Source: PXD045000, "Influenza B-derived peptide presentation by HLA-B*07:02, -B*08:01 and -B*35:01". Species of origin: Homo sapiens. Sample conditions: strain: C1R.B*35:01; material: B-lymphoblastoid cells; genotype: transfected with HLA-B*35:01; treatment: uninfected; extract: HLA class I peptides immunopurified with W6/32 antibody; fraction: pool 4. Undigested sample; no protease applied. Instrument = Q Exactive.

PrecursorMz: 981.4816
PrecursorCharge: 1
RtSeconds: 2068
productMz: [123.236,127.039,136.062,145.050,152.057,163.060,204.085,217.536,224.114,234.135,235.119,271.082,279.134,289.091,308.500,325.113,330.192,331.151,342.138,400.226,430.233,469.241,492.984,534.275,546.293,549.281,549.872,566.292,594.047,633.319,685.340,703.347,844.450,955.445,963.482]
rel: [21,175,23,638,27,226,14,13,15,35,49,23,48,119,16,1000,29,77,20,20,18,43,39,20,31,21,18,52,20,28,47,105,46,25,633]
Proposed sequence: HPNSPGIPY
Reliability: high, 99%
PTMs: none; Backbone bonds with an ion: 4 of 8; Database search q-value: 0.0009; Species: Homo sapiens; Measured neutral mass: 980.474 Da; Stretches of unproven order: H1-P2, P5-I7, P8-Y9
Peaks accounted for: {"prec-H2O": 963.482, "b7": 703.347, "int. PNSPGI": 566.292, "b2": 235.119, "y2": 279.134, "b7-H2O": 685.340, "y5": 546.293, "y6": 633.319}